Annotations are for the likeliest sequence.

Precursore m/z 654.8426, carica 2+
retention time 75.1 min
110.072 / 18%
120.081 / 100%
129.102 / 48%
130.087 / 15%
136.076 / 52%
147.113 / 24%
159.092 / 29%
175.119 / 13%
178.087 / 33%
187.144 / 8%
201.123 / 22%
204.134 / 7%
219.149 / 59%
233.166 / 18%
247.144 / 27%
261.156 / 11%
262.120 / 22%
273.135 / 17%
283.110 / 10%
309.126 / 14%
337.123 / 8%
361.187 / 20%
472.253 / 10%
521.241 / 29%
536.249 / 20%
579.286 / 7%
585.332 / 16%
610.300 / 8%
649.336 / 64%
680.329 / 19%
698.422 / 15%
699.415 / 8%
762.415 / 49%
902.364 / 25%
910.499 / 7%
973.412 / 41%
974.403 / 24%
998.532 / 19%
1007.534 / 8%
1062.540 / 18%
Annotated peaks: y(1) 147.113, y(2) 261.156, y(4) 536.249, y(5) 649.336, y(6) 762.415, y(8) 1062.540, b(2) 247.144, b(3) 361.187, y(1)-H2O 129.102, y(1)-NH3 130.087, y(4)-CH4SO 472.253, y(5)-CH4SO 585.332, y(6)-CH4SO 698.422, a(2) 219.149, FN internal 262.120, imm(F) 120.081, imm(W) 159.092
Candidate peptides:
  VFNWILM[Oxidation]QNK [99%]
Modifications: oxidation on M7; Mass error: +0.8 ppm; Explained intensity: 57%; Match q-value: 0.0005; From protein: Uncharacterized protein, isoform B (Dmel\CG9313, A0A0B4LG18); Organism: Drosophila melanogaster; Stretches of unproven order: V1-F2, M7-Q8

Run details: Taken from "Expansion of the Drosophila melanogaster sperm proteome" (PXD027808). Sample source (organism): Drosophila melanogaster. The digesting enzyme was trypsin. MS instrument: Q Exactive.